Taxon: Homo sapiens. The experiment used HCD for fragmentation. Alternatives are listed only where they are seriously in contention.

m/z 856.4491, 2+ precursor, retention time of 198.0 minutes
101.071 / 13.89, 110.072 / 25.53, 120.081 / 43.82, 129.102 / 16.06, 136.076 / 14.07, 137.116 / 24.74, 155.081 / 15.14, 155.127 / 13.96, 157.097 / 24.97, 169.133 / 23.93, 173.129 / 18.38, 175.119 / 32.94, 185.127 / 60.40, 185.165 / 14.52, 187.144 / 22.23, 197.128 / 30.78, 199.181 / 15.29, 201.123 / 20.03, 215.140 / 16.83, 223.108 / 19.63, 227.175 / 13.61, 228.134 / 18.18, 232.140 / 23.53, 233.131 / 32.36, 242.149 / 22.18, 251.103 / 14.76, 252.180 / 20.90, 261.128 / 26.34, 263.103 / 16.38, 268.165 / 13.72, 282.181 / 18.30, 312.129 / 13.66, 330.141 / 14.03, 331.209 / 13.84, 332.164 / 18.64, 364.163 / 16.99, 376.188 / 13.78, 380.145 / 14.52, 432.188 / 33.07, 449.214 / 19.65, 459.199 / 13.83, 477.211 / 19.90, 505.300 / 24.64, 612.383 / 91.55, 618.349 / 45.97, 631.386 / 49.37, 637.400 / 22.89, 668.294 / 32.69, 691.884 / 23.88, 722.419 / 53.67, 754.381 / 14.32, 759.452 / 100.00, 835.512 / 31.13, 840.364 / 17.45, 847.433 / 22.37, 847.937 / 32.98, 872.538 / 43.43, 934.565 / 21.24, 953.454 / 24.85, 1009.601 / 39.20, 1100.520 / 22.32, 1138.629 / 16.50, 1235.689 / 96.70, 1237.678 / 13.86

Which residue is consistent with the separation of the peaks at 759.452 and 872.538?
The two peaks differ by 113.086; this matches leucine or isoleucine (L/I), residue mass 113.084.

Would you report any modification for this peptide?
No, none to report.

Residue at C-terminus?
Arginine (R).

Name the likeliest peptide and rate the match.
AGSNFPEHIFPALVGR - 0.99

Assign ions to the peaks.
175.119 -> y(1) | 232.140 -> y(2) | 331.209 -> y(3) | 612.383 -> y(6) | 759.452 -> y(7) | 872.538 -> y(8) | 1009.601 -> y(9) | 505.300 -> y(9)²⁺ | 1138.629 -> y(10) | 1235.689 -> y(11) | 618.349 -> y(11)²⁺ | 691.884 -> y(12)²⁺ | 330.141 -> b(4) | 477.211 -> b(5) | 840.364 -> b(8) | 953.454 -> b(9) | 1100.520 -> b(10) | 312.129 -> b(4)-H2O | 459.199 -> b(5)-H2O | 101.071 -> a(2) | 449.214 -> a(5) | 847.937 -> p-NH3²⁺ | 129.102 -> internal VG-CO | 157.097 -> internal VG | 185.127 -> internal AL | 282.181 -> internal PAL | 364.163 -> internal PEH | 110.072 -> imm. H | 120.081 -> imm. F

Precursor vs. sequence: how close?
-0.3 ppm, based on a calculated m/z of 856.4494.

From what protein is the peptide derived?
Actin-related protein 2 (ACTR2, P61160), residues 23 to 38.